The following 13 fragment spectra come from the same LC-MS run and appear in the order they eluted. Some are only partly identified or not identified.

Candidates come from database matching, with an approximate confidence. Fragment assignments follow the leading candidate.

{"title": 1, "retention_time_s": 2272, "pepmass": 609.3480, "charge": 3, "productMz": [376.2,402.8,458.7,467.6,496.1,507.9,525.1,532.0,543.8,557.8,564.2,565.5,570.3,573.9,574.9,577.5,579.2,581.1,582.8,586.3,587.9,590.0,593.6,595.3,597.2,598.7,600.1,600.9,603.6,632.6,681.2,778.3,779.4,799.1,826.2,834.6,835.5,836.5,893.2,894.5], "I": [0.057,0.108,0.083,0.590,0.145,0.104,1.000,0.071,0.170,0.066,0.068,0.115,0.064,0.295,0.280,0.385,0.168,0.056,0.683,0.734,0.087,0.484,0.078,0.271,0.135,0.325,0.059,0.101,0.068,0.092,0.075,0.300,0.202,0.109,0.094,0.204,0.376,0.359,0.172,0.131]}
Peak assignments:
y1: 376.2
y3^2: 402.8
y4^2: 467.6
y5^2: 525.1
y6^2: 582.8
b3: 564.2
b5: 778.3
precursor-H2O^3: 603.6
ID: (tmt)-GYNVN(deam)DEK(tmt)AK(tmt), probability 0.90; else (tmt)-GYN(deam)VNDEK(tmt)AK(tmt), probability 0.05
Error: +1.7 ppm; Intensity explained: 32%; Protein's organism: Homo sapiens; Residues the ladder does not order: G1-N3, K8-A9

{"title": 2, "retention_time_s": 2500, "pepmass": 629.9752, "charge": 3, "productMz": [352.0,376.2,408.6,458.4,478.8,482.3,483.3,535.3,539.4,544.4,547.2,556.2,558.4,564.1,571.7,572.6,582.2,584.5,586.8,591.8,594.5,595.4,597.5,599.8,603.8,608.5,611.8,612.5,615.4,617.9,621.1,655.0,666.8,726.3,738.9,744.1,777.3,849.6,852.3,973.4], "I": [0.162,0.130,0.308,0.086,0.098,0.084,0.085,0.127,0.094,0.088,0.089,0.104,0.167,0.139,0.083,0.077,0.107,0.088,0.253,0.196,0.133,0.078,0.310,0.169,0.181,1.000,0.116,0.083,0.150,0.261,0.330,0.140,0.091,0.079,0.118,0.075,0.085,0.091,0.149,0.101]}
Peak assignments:
y4: 556.2
y6: 726.3
y8: 973.4
b5^2: 408.6
b6^2: 458.4
b8^2: 582.2
b10^2: 666.8
b9-H2O^2: 608.5
ID: (tmt)-GHYN(deam)NVSC(cam)AVFHPR, probability 0.25; else (tmt)-GHYNN(deam)VSC(cam)AVFHPR, probability 0.20; else anything else, probability 0.55

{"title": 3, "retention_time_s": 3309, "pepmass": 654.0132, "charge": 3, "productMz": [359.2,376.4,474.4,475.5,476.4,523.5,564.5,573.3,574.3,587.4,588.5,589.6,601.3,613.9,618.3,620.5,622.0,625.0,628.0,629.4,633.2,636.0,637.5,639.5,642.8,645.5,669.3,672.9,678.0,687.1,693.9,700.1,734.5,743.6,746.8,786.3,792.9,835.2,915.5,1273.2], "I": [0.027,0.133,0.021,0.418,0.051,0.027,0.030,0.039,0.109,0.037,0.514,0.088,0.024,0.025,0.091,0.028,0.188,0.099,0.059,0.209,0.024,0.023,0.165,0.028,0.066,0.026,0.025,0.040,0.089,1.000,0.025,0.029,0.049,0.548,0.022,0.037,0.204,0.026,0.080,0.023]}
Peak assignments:
y1: 376.4
y2: 475.5
y3: 588.5
y7^2: 523.5
y9^2: 645.5
y10^2: 693.9
b3: 574.3
b5: 786.3
b6: 915.5
b8^2: 573.3
b9^2: 637.5
b10^2: 687.1
b11^2: 743.6
b12^2: 792.9
y1-NH3: 359.2
b8-H2O^2: 564.5
b10-H2O^2: 678.0
b11-H2O^2: 734.5
y2 iso1: 476.4
y3 iso1: 589.6
ID: (tmt)-DQTPDEN(deam)DQVIVK(tmt), probability 0.90; else (tmt)-DQTPDENDQ(deam)VIVK(tmt), probability 0.05
Error: -1.3 ppm; Intensity explained: 77%; Protein's organism: Homo sapiens; Residues the ladder does not order: D1-T3, N7-D8

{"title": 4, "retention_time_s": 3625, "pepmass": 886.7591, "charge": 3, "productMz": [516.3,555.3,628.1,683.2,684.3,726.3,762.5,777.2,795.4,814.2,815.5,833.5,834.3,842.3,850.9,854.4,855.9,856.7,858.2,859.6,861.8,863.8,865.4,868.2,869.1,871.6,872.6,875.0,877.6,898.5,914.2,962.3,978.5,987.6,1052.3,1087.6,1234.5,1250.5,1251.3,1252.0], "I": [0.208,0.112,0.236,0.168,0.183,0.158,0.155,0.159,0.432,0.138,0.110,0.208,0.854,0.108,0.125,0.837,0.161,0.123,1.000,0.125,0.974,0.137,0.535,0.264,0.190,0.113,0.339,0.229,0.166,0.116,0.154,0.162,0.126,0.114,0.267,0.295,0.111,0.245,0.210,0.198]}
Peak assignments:
y4: 555.3
y5: 684.3
y7: 914.2
b11^2: 872.6
b13^2: 987.6
b14^2: 1052.3
b13-H2O^2: 978.5
ID: (tmt)-NNALSYYK(tmt)SEDETEYGC(cam)R as its M+1 isotope, probability 0.35; else anything else, probability 0.65

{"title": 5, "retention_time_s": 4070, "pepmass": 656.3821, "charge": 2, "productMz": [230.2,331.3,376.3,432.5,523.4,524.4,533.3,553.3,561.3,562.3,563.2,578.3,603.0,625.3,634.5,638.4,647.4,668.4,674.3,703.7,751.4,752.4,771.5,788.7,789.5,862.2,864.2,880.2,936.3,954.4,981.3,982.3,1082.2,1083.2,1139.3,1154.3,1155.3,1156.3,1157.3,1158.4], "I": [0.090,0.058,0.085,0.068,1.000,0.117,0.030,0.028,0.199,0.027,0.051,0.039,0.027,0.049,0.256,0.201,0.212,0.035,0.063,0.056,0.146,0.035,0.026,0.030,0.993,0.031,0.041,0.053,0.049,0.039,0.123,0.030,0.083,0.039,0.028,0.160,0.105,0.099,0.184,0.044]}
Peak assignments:
y1: 376.3
y2: 523.4
y3: 638.4
y4: 751.4
y6: 981.3
b1: 331.3
b3: 561.3
b4: 674.3
b5: 789.5
b5-H2O: 771.5
a3: 533.3
precursor-H2O^2: 647.4
y2 iso1: 524.4
b3 iso1: 562.3
y4 iso1: 752.4
y6 iso1: 982.3
ID: (tmt)-TTEIN(deam)FK(tmt), probability 0.99
Error: +0.7 ppm; Intensity explained: 66%; Residues the ladder does not order: T2-E3

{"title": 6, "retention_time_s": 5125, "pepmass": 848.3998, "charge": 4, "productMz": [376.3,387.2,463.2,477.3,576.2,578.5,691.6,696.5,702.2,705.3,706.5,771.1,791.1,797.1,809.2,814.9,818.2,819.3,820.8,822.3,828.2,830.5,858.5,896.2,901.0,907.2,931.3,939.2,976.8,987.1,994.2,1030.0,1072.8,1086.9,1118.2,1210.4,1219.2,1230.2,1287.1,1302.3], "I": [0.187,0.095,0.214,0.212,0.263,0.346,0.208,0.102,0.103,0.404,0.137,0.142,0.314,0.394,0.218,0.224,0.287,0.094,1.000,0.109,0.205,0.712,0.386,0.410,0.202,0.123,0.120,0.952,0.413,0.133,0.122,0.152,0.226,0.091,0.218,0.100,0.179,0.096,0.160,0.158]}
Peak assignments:
y3: 463.2
y4: 576.2
y5: 705.3
y6: 818.2
y7: 931.3
b7^2: 477.3
b11^2: 696.5
b13^2: 809.2
b18^2: 994.2
b20^2: 1086.9
b22^3: 797.1
b23^3: 820.8
b24^2: 1287.1
b24^3: 858.5
b26^3: 939.2
b27^3: 976.8
b29^3: 1072.8
b25^3 or b6: 896.2
y5 iso1: 706.5
y6 iso1: 819.3
ID: (tmt)-SHAELEGN(deam)GEHPEAPGSGEGSEALLEIC(cam)QR, probability 0.85; else anything else, probability 0.15
Error: +2.0 ppm; Intensity explained: 61%; Protein's organism: Homo sapiens; Residues the ladder does not order: S1-G7, N8-H11, P12-E13, A14-G18, E19-G20, S21-E22, C28-Q29

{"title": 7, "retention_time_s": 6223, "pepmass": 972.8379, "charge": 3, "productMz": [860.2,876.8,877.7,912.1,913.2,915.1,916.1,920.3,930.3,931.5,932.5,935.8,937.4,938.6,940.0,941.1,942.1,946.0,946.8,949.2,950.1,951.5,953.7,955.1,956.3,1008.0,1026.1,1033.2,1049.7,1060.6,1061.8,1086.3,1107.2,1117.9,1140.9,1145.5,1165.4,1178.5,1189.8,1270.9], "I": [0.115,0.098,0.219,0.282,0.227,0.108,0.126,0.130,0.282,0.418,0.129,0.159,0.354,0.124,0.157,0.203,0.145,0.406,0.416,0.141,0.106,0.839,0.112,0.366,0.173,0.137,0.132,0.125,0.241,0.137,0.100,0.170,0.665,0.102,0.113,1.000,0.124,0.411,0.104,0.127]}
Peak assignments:
y15^2: 946.8
y18^2: 1140.9
b15^2: 1008.0
b20^2: 1270.9
ID: (tmt)-YQDHLHQC(cam)AEAVAFDQNALVK(tmt) as its M+1 isotope, probability 0.30; else (tmt)-SSQGSSSSTQSAPSETASASK(tmt)EK(tmt), probability 0.20; else anything else, probability 0.50

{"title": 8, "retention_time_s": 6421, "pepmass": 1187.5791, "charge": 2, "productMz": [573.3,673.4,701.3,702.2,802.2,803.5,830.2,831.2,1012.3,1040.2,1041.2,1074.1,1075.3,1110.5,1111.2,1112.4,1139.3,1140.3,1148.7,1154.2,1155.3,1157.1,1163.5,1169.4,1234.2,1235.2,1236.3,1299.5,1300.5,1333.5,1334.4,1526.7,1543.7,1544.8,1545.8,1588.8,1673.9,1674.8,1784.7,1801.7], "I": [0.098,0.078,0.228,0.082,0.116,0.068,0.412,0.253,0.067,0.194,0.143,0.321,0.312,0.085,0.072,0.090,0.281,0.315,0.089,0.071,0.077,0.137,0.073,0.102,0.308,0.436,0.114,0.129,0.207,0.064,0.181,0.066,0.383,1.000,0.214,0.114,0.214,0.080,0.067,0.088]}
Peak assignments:
y8: 1074.1
y9: 1234.2
y10: 1333.5
y12: 1543.7
b3: 573.3
b4: 701.3
b5: 830.2
b7: 1040.2
b8: 1139.3
b9: 1299.5
b12: 1673.9
b13: 1801.7
y12-NH3: 1526.7
b13-NH3: 1784.7
a4: 673.4
a5: 802.2
a7: 1012.3
b4 iso1: 702.2
b5 iso1: 831.2
b7 iso1: 1041.2
b12 iso1: 1674.8
ID: (tmt)-SQQQEPLVC(cam)PNYQSYFR as its M+1 isotope, probability 0.98
Intensity explained: 49%; Residues the ladder does not order: S1-Q3, P6-L7, P10-Y12, S14-R17

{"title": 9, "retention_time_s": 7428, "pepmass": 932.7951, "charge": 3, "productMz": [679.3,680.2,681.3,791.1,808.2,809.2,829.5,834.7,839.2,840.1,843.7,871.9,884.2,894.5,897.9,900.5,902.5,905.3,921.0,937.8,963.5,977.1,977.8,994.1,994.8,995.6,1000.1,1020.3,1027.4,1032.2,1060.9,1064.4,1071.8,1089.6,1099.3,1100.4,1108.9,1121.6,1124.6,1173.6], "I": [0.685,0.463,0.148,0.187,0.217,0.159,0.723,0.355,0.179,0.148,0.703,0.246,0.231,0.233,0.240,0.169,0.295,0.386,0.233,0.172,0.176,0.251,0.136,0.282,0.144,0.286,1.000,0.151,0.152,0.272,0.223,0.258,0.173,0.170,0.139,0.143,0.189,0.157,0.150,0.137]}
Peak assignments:
y6: 808.2
b16^2: 994.1
b8-H2O: 1100.4
ID: (tmt)-IMQDQSEGNSLQNQALQTFQER as its M+2 isotope, probability 0.55; else anything else, probability 0.45

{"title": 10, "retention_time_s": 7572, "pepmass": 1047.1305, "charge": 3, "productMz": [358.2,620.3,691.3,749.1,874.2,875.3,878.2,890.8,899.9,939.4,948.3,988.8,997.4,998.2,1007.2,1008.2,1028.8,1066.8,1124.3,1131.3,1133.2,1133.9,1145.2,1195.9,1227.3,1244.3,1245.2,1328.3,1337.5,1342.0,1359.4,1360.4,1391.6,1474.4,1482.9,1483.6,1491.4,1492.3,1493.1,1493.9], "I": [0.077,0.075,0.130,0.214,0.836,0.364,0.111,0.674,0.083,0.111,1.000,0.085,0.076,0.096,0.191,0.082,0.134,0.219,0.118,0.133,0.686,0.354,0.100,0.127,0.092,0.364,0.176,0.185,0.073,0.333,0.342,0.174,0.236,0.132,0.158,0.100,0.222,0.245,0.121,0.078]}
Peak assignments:
y7: 874.2
y10: 1145.2
y11: 1244.3
y12: 1359.4
y20^2: 1131.3
y21^2: 1195.9
y23^2: 1342.0
y24^2: 1391.6
b1: 358.2
b3: 620.3
b4: 749.1
b5: 878.2
b6: 1007.2
b13^2: 890.8
b14^2: 948.3
b15^2: 998.2
b18^2: 1133.2
b22^2: 1337.5
b24^2: 1482.9
b14-H2O^2: 939.4
b15-H2O^2: 988.8
b18-H2O^2: 1124.3
b22-H2O^2: 1328.3
y19^2 or b17-H2O^2: 1066.8
b8 or b20^2: 1227.3
b24-H2O^2 or b24-NH3^2: 1474.4
y7 iso1: 875.3
b6 iso1: 1008.2
y11 iso1: 1245.2
y12 iso1: 1360.4
ID: (tmt)-QVYEEEYGSSLEDDVVGDTSGYYQR with a sodium ion in place of a proton (+21.982 Da) (unlocalised), probability 0.40; else anything else, probability 0.60

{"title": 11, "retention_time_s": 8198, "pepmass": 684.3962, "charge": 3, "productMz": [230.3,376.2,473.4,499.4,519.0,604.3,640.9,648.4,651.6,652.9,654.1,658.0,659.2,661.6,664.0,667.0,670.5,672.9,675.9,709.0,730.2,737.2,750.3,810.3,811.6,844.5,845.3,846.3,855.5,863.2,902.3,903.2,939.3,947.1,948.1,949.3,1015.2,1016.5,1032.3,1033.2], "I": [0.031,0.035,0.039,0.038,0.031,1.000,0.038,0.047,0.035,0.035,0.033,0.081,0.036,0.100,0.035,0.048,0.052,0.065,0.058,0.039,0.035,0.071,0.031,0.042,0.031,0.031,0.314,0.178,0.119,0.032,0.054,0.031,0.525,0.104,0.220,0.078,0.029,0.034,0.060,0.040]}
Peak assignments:
y4: 810.3
y8^2: 604.3
y9^2: 661.6
b5: 730.2
b6: 845.3
b7: 902.3
b13^2: 939.3
b6 iso1: 846.3
b7 iso1: 903.2
ID: (tmt)-LGVC(cam)AN(deam)GLLIYK(tmt)DR, probability 0.95
Error: +0.8 ppm; Intensity explained: 58%; Protein's organism: Homo sapiens; Residues the ladder does not order: L1-A5, Y11-D13

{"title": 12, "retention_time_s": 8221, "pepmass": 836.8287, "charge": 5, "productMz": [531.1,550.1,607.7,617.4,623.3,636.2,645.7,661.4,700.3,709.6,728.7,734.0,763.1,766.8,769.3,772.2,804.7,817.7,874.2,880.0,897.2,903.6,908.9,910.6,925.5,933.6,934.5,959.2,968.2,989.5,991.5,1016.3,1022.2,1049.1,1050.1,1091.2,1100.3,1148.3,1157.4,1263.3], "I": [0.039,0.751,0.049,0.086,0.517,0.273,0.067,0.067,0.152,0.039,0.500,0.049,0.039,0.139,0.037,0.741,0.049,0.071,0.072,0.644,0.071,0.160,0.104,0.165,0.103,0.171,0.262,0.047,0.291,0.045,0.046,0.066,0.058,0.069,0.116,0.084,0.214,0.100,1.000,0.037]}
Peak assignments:
y8^2: 550.1
y10^2: 636.2
y12^2: 728.7
y13^2: 772.2
y16^3: 623.3
b5^2: 531.1
b8^2: 709.6
b9^2: 766.8
b10^2: 817.7
b11^2: 910.6
b12^2: 968.2
b14^2: 1100.3
b15^2: 1157.4
b15-H2O^2: 1148.3
y16-NH3^2 or y16-H2O^2: 925.5
ID: (tmt)-LNVFK(tmt)NDQDTWDYTNPNLSGQGDPGSNPNK(tmt)R as its M+1 isotope, probability 0.35; else (tmt)-LNVFK(tmt)NDQDTWDYTNPNLSGQGDPGSNPN(deam)K(tmt)R, probability 0.25; else (tmt)-LNVFK(tmt)NDQDTWDYTNPNLSGQGDPGSN(deam)PNK(tmt)R, probability 0.15; else (tmt)-LNVFK(tmt)NDQDTWDYTNPN(deam)LSGQGDPGSNPNK(tmt)R, probability 0.10; else anything else, probability 0.15
Protein's organism: Homo sapiens

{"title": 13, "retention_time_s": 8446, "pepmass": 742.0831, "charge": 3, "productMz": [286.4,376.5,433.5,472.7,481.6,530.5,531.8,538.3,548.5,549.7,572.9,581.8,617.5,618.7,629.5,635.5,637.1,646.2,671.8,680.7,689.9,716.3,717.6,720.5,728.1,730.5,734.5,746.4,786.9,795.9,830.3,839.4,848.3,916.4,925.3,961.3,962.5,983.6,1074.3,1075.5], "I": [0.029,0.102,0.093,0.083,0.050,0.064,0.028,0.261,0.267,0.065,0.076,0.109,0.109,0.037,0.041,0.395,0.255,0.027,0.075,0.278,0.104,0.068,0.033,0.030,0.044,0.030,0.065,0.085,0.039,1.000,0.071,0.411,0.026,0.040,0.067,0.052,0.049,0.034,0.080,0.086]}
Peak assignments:
y1: 376.5
y2: 433.5
y3: 548.5
y4: 635.5
y5: 734.5
b8^2: 538.3
b9^2: 581.8
b10^2: 646.2
b13^2: 795.9
b14^2: 839.4
b16^2: 925.3
y3-H2O: 530.5
y4-H2O: 617.5
b10-H2O^2: 637.1
b11-H2O^2 or y11-NH3^2: 680.7
ID: (tmt)-TVTETSLLSESLVSN(deam)GK(tmt), probability 0.75; else anything else, probability 0.25

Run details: Sample organism: Homo sapiens. Conditions of this sample: run type: fraction series; material: hiPSC-derived pancreatic endocrine cells and adult pancreatic islets (mixed in TMT pool); extract: basic pH reversed-phase peptide fraction. Proteolytic enzyme: trypsin. MS2 spectra: CID, acquired on Orbitrap Fusion. Fragments were measured at unit resolution, so match them within 0.5 m/z.